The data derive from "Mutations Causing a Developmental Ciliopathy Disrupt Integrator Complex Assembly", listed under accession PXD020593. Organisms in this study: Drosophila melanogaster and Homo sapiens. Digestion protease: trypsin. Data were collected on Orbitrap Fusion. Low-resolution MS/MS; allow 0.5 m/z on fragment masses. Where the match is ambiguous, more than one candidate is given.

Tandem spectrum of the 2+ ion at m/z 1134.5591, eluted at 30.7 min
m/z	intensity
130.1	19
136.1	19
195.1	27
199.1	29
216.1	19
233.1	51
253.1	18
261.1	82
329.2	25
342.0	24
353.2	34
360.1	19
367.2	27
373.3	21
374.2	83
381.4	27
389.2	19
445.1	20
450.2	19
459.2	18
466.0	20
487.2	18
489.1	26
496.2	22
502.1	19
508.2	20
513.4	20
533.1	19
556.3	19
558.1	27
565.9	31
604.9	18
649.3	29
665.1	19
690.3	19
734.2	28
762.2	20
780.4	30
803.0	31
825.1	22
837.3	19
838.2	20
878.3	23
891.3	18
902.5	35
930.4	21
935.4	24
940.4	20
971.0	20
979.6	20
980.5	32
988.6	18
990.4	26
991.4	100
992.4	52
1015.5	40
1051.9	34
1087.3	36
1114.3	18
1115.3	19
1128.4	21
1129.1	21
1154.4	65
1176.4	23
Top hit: IFLIDC[Carbamidomethyl]PGVVYPTAETDTEK - 90%
Mods: carbamidomethylation on C6 | Share of listed intensity explained: 32% | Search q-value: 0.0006 | Species: Drosophila melanogaster | Neutral mass: 2267.104 Da | Residues whose order the peaks leave open: I1-F2, D5-V9, P12-K20
Peaks accounted for: y9 991.4 | y10 1154.4 | b2 261.1 | b3 374.2 | b4 487.2 | b9 1015.5 | y3-17 360.1 | a2 233.1 | a4 459.2 | a6 734.2 | Y immonium 136.1 | y9+i 992.4